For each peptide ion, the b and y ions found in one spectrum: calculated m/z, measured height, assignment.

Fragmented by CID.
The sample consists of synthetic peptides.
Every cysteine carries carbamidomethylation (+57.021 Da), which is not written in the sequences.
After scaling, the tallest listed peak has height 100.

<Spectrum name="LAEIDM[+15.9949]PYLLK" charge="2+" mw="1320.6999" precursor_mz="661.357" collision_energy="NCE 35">
<peaks>
<Peak mz="185.128" intensity="0.2" label="b2"/>
<Peak mz="260.197" intensity="12.4" label="y2"/>
<Peak mz="314.171" intensity="29.8" label="b3"/>
<Peak mz="317.202" intensity="0.1" label="y5²⁺"/>
<Peak mz="373.281" intensity="9.6" label="y3"/>
<Peak mz="427.255" intensity="14.2" label="b4"/>
<Peak mz="448.233" intensity="5.1" label="y7²⁺"/>
<Peak mz="504.775" intensity="4.3" label="y8²⁺"/>
<Peak mz="536.344" intensity="2.0" label="y4"/>
<Peak mz="542.282" intensity="16.8" label="b5"/>
<Peak mz="569.297" intensity="39.2" label="y9²⁺"/>
<Peak mz="604.815" intensity="12.8" label="y10²⁺"/>
<Peak mz="633.397" intensity="68.0" label="y5"/>
<Peak mz="689.317" intensity="13.8" label="b6"/>
<Peak mz="780.432" intensity="37.4" label="y6"/>
<Peak mz="786.370" intensity="1.0" label="b7"/>
<Peak mz="895.459" intensity="100.0" label="y7"/>
<Peak mz="949.434" intensity="8.2" label="b8"/>
<Peak mz="1008.543" intensity="52.5" label="y8"/>
<Peak mz="1062.518" intensity="19.6" label="b9"/>
<Peak mz="1137.586" intensity="29.4" label="y9"/>
<Peak mz="1175.602" intensity="20.3" label="b10"/>
<Peak mz="1208.623" intensity="3.3" label="y10"/>
</peaks>
</Spectrum>

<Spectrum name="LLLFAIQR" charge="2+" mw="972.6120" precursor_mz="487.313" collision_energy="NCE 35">
<peaks>
<Peak mz="175.119" intensity="5.2" label="y1"/>
<Peak mz="227.175" intensity="45.5" label="b2"/>
<Peak mz="244.153" intensity="0.1" label="y4²⁺"/>
<Peak mz="303.178" intensity="8.9" label="y2"/>
<Peak mz="317.687" intensity="0.2" label="y5²⁺"/>
<Peak mz="340.259" intensity="20.8" label="b3"/>
<Peak mz="374.229" intensity="27.2" label="y6²⁺"/>
<Peak mz="416.262" intensity="16.9" label="y3"/>
<Peak mz="430.771" intensity="2.1" label="y7²⁺"/>
<Peak mz="558.365" intensity="11.0" label="b5"/>
<Peak mz="634.367" intensity="53.8" label="y5"/>
<Peak mz="671.449" intensity="5.8" label="b6"/>
<Peak mz="747.451" intensity="100.0" label="y6"/>
<Peak mz="799.508" intensity="6.6" label="b7"/>
<Peak mz="860.535" intensity="2.2" label="y7"/>
</peaks>
</Spectrum>

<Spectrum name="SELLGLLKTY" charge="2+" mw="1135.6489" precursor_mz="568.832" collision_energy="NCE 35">
<peaks>
<Peak mz="182.081" intensity="22.6" label="y1"/>
<Peak mz="217.082" intensity="15.7" label="b2"/>
<Peak mz="283.129" intensity="92.2" label="y2"/>
<Peak mz="330.166" intensity="43.5" label="b3"/>
<Peak mz="411.224" intensity="43.7" label="y3"/>
<Peak mz="427.771" intensity="4.2" label="b8²⁺"/>
<Peak mz="443.250" intensity="35.8" label="b4"/>
<Peak mz="460.794" intensity="7.6" label="y8²⁺"/>
<Peak mz="478.295" intensity="15.4" label="b9²⁺"/>
<Peak mz="500.271" intensity="9.8" label="b5"/>
<Peak mz="524.308" intensity="40.1" label="y4"/>
<Peak mz="525.316" intensity="6.3" label="y9²⁺"/>
<Peak mz="613.356" intensity="32.1" label="b6"/>
<Peak mz="637.392" intensity="16.0" label="y5"/>
<Peak mz="694.413" intensity="79.5" label="y6"/>
<Peak mz="726.440" intensity="83.3" label="b7"/>
<Peak mz="807.497" intensity="30.5" label="y7"/>
<Peak mz="854.535" intensity="100.0" label="b8"/>
<Peak mz="920.582" intensity="14.3" label="y8"/>
<Peak mz="955.582" intensity="79.6" label="b9"/>
</peaks>
</Spectrum>

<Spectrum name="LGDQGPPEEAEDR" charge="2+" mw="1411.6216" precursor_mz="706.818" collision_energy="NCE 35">
<peaks>
<Peak mz="286.140" intensity="7.4" label="b3"/>
<Peak mz="290.146" intensity="7.7" label="y2"/>
<Peak mz="374.659" intensity="0.1" label="y6²⁺"/>
<Peak mz="414.198" intensity="11.3" label="b4"/>
<Peak mz="419.188" intensity="7.1" label="y3"/>
<Peak mz="423.185" intensity="1.3" label="y7²⁺"/>
<Peak mz="471.712" intensity="29.3" label="y8²⁺"/>
<Peak mz="490.226" intensity="16.1" label="y4"/>
<Peak mz="500.223" intensity="3.0" label="y9²⁺"/>
<Peak mz="564.252" intensity="10.4" label="y10²⁺"/>
<Peak mz="568.273" intensity="1.4" label="b6"/>
<Peak mz="619.268" intensity="14.8" label="y5"/>
<Peak mz="621.765" intensity="4.6" label="y11²⁺"/>
<Peak mz="650.276" intensity="4.9" label="y12²⁺"/>
<Peak mz="665.325" intensity="1.4" label="b7"/>
<Peak mz="748.311" intensity="5.3" label="y6"/>
<Peak mz="794.368" intensity="3.9" label="b8"/>
<Peak mz="845.364" intensity="17.4" label="y7"/>
<Peak mz="923.411" intensity="4.8" label="b9"/>
<Peak mz="942.416" intensity="100.0" label="y8"/>
<Peak mz="994.448" intensity="3.4" label="b10"/>
<Peak mz="999.438" intensity="70.5" label="y9"/>
<Peak mz="1123.490" intensity="5.2" label="b11"/>
<Peak mz="1127.496" intensity="1.8" label="y10"/>
<Peak mz="1238.517" intensity="3.9" label="b12"/>
<Peak mz="1242.523" intensity="0.6" label="y11"/>
<Peak mz="1299.545" intensity="0.7" label="y12"/>
</peaks>
</Spectrum>

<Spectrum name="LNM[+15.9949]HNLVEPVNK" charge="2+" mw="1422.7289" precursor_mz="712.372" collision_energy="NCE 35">
<peaks>
<Peak mz="228.134" intensity="1.9" label="b2"/>
<Peak mz="261.156" intensity="15.1" label="y2"/>
<Peak mz="343.198" intensity="2.1" label="y6²⁺"/>
<Peak mz="360.224" intensity="3.0" label="y3"/>
<Peak mz="370.181" intensity="1.4" label="b6²⁺"/>
<Peak mz="375.170" intensity="4.0" label="b3"/>
<Peak mz="399.740" intensity="0.3" label="y7²⁺"/>
<Peak mz="419.716" intensity="0.4" label="b7²⁺"/>
<Peak mz="457.277" intensity="94.9" label="y4"/>
<Peak mz="484.237" intensity="5.0" label="b8²⁺"/>
<Peak mz="512.229" intensity="5.8" label="b4"/>
<Peak mz="525.291" intensity="6.5" label="y9²⁺"/>
<Peak mz="532.763" intensity="2.3" label="b9²⁺"/>
<Peak mz="582.298" intensity="2.6" label="b10²⁺"/>
<Peak mz="586.320" intensity="32.4" label="y5"/>
<Peak mz="598.808" intensity="28.2" label="y10²⁺"/>
<Peak mz="626.271" intensity="12.9" label="b5"/>
<Peak mz="639.319" intensity="8.2" label="b11²⁺"/>
<Peak mz="655.830" intensity="14.8" label="y11²⁺"/>
<Peak mz="685.388" intensity="22.0" label="y6"/>
<Peak mz="739.356" intensity="15.0" label="b6"/>
<Peak mz="798.472" intensity="17.3" label="y7"/>
<Peak mz="838.424" intensity="43.1" label="b7"/>
<Peak mz="912.515" intensity="27.9" label="y8"/>
<Peak mz="967.467" intensity="100.0" label="b8"/>
<Peak mz="1049.574" intensity="25.4" label="y9"/>
<Peak mz="1064.519" intensity="2.0" label="b9"/>
<Peak mz="1163.588" intensity="16.8" label="b10"/>
<Peak mz="1196.609" intensity="3.1" label="y10"/>
<Peak mz="1277.631" intensity="6.9" label="b11"/>
<Peak mz="1310.652" intensity="0.1" label="y11"/>
</peaks>
</Spectrum>

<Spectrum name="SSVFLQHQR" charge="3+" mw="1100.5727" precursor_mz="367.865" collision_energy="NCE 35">
<peaks>
<Peak mz="175.071" intensity="10.9" label="b2"/>
<Peak mz="175.119" intensity="10.9" label="y1"/>
<Peak mz="220.622" intensity="0.8" label="y3²⁺"/>
<Peak mz="274.140" intensity="1.4" label="b3"/>
<Peak mz="303.178" intensity="1.1" label="y2"/>
<Peak mz="341.193" intensity="4.9" label="y5²⁺"/>
<Peak mz="400.208" intensity="0.3" label="b7²⁺"/>
<Peak mz="414.727" intensity="39.0" label="y6²⁺"/>
<Peak mz="421.208" intensity="0.6" label="b4"/>
<Peak mz="440.236" intensity="2.0" label="y3"/>
<Peak mz="464.238" intensity="100.0" label="b8²⁺"/>
<Peak mz="464.262" intensity="100.0" label="y7²⁺"/>
<Peak mz="507.778" intensity="7.4" label="y8²⁺"/>
<Peak mz="534.292" intensity="0.3" label="b5"/>
<Peak mz="568.295" intensity="0.9" label="y4"/>
<Peak mz="662.351" intensity="0.1" label="b6"/>
<Peak mz="681.379" intensity="0.4" label="y5"/>
<Peak mz="799.410" intensity="0.1" label="b7"/>
<Peak mz="828.448" intensity="0.1" label="y6"/>
</peaks>
</Spectrum>

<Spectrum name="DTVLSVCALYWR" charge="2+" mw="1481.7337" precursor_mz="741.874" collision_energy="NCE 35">
<peaks>
<Peak mz="217.082" intensity="0.2" label="b2"/>
<Peak mz="316.150" intensity="6.6" label="b3"/>
<Peak mz="361.198" intensity="25.9" label="y2"/>
<Peak mz="429.234" intensity="8.6" label="b4"/>
<Peak mz="484.245" intensity="7.0" label="y7²⁺"/>
<Peak mz="516.266" intensity="6.1" label="b5"/>
<Peak mz="524.262" intensity="100.0" label="y3"/>
<Peak mz="584.303" intensity="3.4" label="y9²⁺"/>
<Peak mz="615.335" intensity="6.7" label="b6"/>
<Peak mz="633.837" intensity="7.8" label="y10²⁺"/>
<Peak mz="637.346" intensity="13.9" label="y4"/>
<Peak mz="684.361" intensity="1.7" label="y11²⁺"/>
<Peak mz="708.383" intensity="11.3" label="y5"/>
<Peak mz="775.365" intensity="4.2" label="b7"/>
<Peak mz="846.403" intensity="5.3" label="b8"/>
<Peak mz="868.413" intensity="46.4" label="y6"/>
<Peak mz="959.487" intensity="39.3" label="b9"/>
<Peak mz="967.482" intensity="16.5" label="y7"/>
<Peak mz="1054.514" intensity="39.6" label="y8"/>
<Peak mz="1122.550" intensity="17.1" label="b10"/>
<Peak mz="1167.598" intensity="13.8" label="y9"/>
<Peak mz="1266.666" intensity="0.5" label="y10"/>
<Peak mz="1308.629" intensity="6.5" label="b11"/>
<Peak mz="1367.714" intensity="0.1" label="y11"/>
</peaks>
</Spectrum>

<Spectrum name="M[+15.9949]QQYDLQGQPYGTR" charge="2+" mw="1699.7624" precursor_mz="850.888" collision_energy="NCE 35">
<peaks>
<Peak mz="276.101" intensity="2.6" label="b2"/>
<Peak mz="276.167" intensity="2.6" label="y2"/>
<Peak mz="333.188" intensity="4.2" label="y3"/>
<Peak mz="404.160" intensity="4.1" label="b3"/>
<Peak mz="496.251" intensity="1.5" label="y4"/>
<Peak mz="510.267" intensity="0.5" label="y9²⁺"/>
<Peak mz="567.223" intensity="5.2" label="b4"/>
<Peak mz="593.304" intensity="100.0" label="y5"/>
<Peak mz="649.312" intensity="0.2" label="y11²⁺"/>
<Peak mz="682.250" intensity="7.1" label="b5"/>
<Peak mz="713.341" intensity="1.3" label="y12²⁺"/>
<Peak mz="721.363" intensity="7.8" label="y6"/>
<Peak mz="777.371" intensity="2.0" label="y13²⁺"/>
<Peak mz="778.384" intensity="39.6" label="y7"/>
<Peak mz="795.334" intensity="11.7" label="b6"/>
<Peak mz="906.443" intensity="20.7" label="y8"/>
<Peak mz="923.393" intensity="17.7" label="b7"/>
<Peak mz="980.414" intensity="6.5" label="b8"/>
<Peak mz="1019.527" intensity="13.7" label="y9"/>
<Peak mz="1108.473" intensity="55.2" label="b9"/>
<Peak mz="1134.554" intensity="15.2" label="y10"/>
<Peak mz="1205.526" intensity="0.8" label="b10"/>
<Peak mz="1297.617" intensity="11.5" label="y11"/>
<Peak mz="1368.589" intensity="7.8" label="b11"/>
<Peak mz="1425.610" intensity="8.5" label="b12"/>
<Peak mz="1425.676" intensity="8.5" label="y12"/>
<Peak mz="1553.734" intensity="0.3" label="y13"/>
</peaks>
</Spectrum>

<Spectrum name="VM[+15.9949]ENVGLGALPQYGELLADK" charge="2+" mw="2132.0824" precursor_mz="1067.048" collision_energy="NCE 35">
<peaks>
<Peak mz="333.177" intensity="0.8" label="y3"/>
<Peak mz="376.154" intensity="0.7" label="b3"/>
<Peak mz="446.261" intensity="1.8" label="y4"/>
<Peak mz="490.197" intensity="2.6" label="b4"/>
<Peak mz="559.345" intensity="2.5" label="y5"/>
<Peak mz="567.295" intensity="0.3" label="y10²⁺"/>
<Peak mz="589.265" intensity="4.4" label="b5"/>
<Peak mz="623.838" intensity="0.3" label="y11²⁺"/>
<Peak mz="646.286" intensity="0.6" label="b6"/>
<Peak mz="659.356" intensity="0.4" label="y12²⁺"/>
<Peak mz="688.388" intensity="1.0" label="y6"/>
<Peak mz="744.409" intensity="0.6" label="y14²⁺"/>
<Peak mz="745.409" intensity="5.6" label="y7"/>
<Peak mz="759.371" intensity="4.6" label="b7"/>
<Peak mz="816.392" intensity="1.9" label="b8"/>
<Peak mz="822.454" intensity="1.0" label="y16²⁺"/>
<Peak mz="879.475" intensity="1.0" label="y17²⁺"/>
<Peak mz="887.429" intensity="8.5" label="b9"/>
<Peak mz="908.472" intensity="4.7" label="y8"/>
<Peak mz="943.997" intensity="2.3" label="y18²⁺"/>
<Peak mz="1000.513" intensity="31.0" label="b10"/>
<Peak mz="1017.514" intensity="1.3" label="y19²⁺"/>
<Peak mz="1036.531" intensity="2.8" label="y9"/>
<Peak mz="1097.566" intensity="0.4" label="b11"/>
<Peak mz="1133.584" intensity="100.0" label="y10"/>
<Peak mz="1225.625" intensity="1.7" label="b12"/>
<Peak mz="1246.668" intensity="26.4" label="y11"/>
<Peak mz="1317.705" intensity="9.5" label="y12"/>
<Peak mz="1374.726" intensity="33.5" label="y13"/>
<Peak mz="1388.688" intensity="3.1" label="b13"/>
<Peak mz="1445.709" intensity="0.6" label="b14"/>
<Peak mz="1487.810" intensity="4.9" label="y14"/>
<Peak mz="1544.832" intensity="23.2" label="y15"/>
<Peak mz="1574.752" intensity="1.3" label="b15"/>
<Peak mz="1643.900" intensity="2.3" label="y16"/>
<Peak mz="1687.836" intensity="2.4" label="b16"/>
<Peak mz="1757.943" intensity="0.9" label="y17"/>
<Peak mz="1800.920" intensity="3.8" label="b17"/>
<Peak mz="1871.957" intensity="1.9" label="b18"/>
<Peak mz="1886.986" intensity="1.1" label="y18"/>
<Peak mz="1986.984" intensity="1.0" label="b19"/>
</peaks>
</Spectrum>

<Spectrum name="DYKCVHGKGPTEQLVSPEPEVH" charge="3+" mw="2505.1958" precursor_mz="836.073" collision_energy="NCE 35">
<peaks>
<Peak mz="241.124" intensity="0.1" label="y4²⁺"/>
<Peak mz="255.145" intensity="6.4" label="y2"/>
<Peak mz="279.098" intensity="0.7" label="b2"/>
<Peak mz="284.115" intensity="0.2" label="b4²⁺"/>
<Peak mz="305.645" intensity="0.3" label="y5²⁺"/>
<Peak mz="333.649" intensity="0.1" label="b5²⁺"/>
<Peak mz="354.172" intensity="1.2" label="y6²⁺"/>
<Peak mz="384.188" intensity="1.0" label="y3"/>
<Peak mz="397.688" intensity="1.5" label="y7²⁺"/>
<Peak mz="407.193" intensity="2.3" label="b3"/>
<Peak mz="430.690" intensity="0.1" label="b7²⁺"/>
<Peak mz="447.222" intensity="0.3" label="y8²⁺"/>
<Peak mz="481.241" intensity="48.0" label="y4"/>
<Peak mz="494.737" intensity="2.0" label="b8²⁺"/>
<Peak mz="503.764" intensity="0.3" label="y9²⁺"/>
<Peak mz="523.248" intensity="1.4" label="b9²⁺"/>
<Peak mz="567.223" intensity="7.3" label="b4"/>
<Peak mz="567.793" intensity="7.3" label="y10²⁺"/>
<Peak mz="571.774" intensity="1.0" label="b10²⁺"/>
<Peak mz="610.283" intensity="2.6" label="y5"/>
<Peak mz="632.314" intensity="0.9" label="y11²⁺"/>
<Peak mz="666.292" intensity="11.3" label="b5"/>
<Peak mz="682.838" intensity="0.8" label="y12²⁺"/>
<Peak mz="686.819" intensity="8.5" label="b12²⁺"/>
<Peak mz="707.336" intensity="64.1" label="y6"/>
<Peak mz="731.365" intensity="1.9" label="y13²⁺"/>
<Peak mz="750.849" intensity="22.9" label="b13²⁺"/>
<Peak mz="759.875" intensity="4.5" label="y14²⁺"/>
<Peak mz="794.368" intensity="100.0" label="y7"/>
<Peak mz="803.350" intensity="33.3" label="b6"/>
<Peak mz="807.391" intensity="31.0" label="b14²⁺"/>
<Peak mz="856.925" intensity="67.7" label="b15²⁺"/>
<Peak mz="860.372" intensity="6.2" label="b7"/>
<Peak mz="893.436" intensity="69.7" label="y8"/>
<Peak mz="900.441" intensity="95.7" label="b16²⁺"/>
<Peak mz="920.963" intensity="22.6" label="y17²⁺"/>
<Peak mz="948.967" intensity="6.7" label="b17²⁺"/>
<Peak mz="970.497" intensity="19.5" label="y18²⁺"/>
<Peak mz="988.467" intensity="18.7" label="b8"/>
<Peak mz="1006.520" intensity="26.5" label="y9"/>
<Peak mz="1045.488" intensity="4.2" label="b9"/>
<Peak mz="1050.513" intensity="35.8" label="y19²⁺"/>
<Peak mz="1062.015" intensity="1.4" label="b19²⁺"/>
<Peak mz="1114.560" intensity="4.2" label="y20²⁺"/>
<Peak mz="1126.536" intensity="78.2" label="b20²⁺"/>
<Peak mz="1134.579" intensity="8.4" label="y10"/>
<Peak mz="1142.541" intensity="0.5" label="b10"/>
<Peak mz="1243.589" intensity="1.6" label="b11"/>
<Peak mz="1263.622" intensity="3.0" label="y11"/>
<Peak mz="1364.669" intensity="1.4" label="y12"/>
<Peak mz="1372.631" intensity="3.5" label="b12"/>
<Peak mz="1461.722" intensity="1.2" label="y13"/>
<Peak mz="1500.690" intensity="1.3" label="b13"/>
<Peak mz="1518.743" intensity="3.3" label="y14"/>
<Peak mz="1613.774" intensity="0.8" label="b14"/>
<Peak mz="1646.838" intensity="0.2" label="y15"/>
<Peak mz="1703.860" intensity="0.4" label="y16"/>
<Peak mz="1712.842" intensity="2.1" label="b15"/>
<Peak mz="1799.875" intensity="1.1" label="b16"/>
<Peak mz="1939.987" intensity="0.1" label="y18"/>
</peaks>
</Spectrum>

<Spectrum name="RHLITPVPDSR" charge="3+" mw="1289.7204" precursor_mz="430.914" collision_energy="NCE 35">
<peaks>
<Peak mz="175.119" intensity="7.1" label="y1"/>
<Peak mz="204.129" intensity="2.2" label="b3²⁺"/>
<Peak mz="237.619" intensity="11.9" label="y4²⁺"/>
<Peak mz="260.671" intensity="9.5" label="b4²⁺"/>
<Peak mz="262.151" intensity="25.7" label="y2"/>
<Peak mz="287.153" intensity="0.3" label="y5²⁺"/>
<Peak mz="294.167" intensity="4.9" label="b2"/>
<Peak mz="311.195" intensity="41.7" label="b5²⁺"/>
<Peak mz="335.680" intensity="50.1" label="y6²⁺"/>
<Peak mz="359.722" intensity="6.3" label="b6²⁺"/>
<Peak mz="377.178" intensity="3.8" label="y3"/>
<Peak mz="386.203" intensity="37.3" label="y7²⁺"/>
<Peak mz="407.251" intensity="7.6" label="b3"/>
<Peak mz="409.256" intensity="100.0" label="b7²⁺"/>
<Peak mz="474.231" intensity="69.4" label="y4"/>
<Peak mz="515.296" intensity="35.3" label="b9²⁺"/>
<Peak mz="520.335" intensity="21.9" label="b4"/>
<Peak mz="558.812" intensity="3.1" label="b10²⁺"/>
<Peak mz="573.299" intensity="4.2" label="y5"/>
<Peak mz="621.383" intensity="32.1" label="b5"/>
<Peak mz="670.352" intensity="25.9" label="y6"/>
<Peak mz="771.400" intensity="4.0" label="y7"/>
<Peak mz="817.504" intensity="5.0" label="b7"/>
</peaks>
</Spectrum>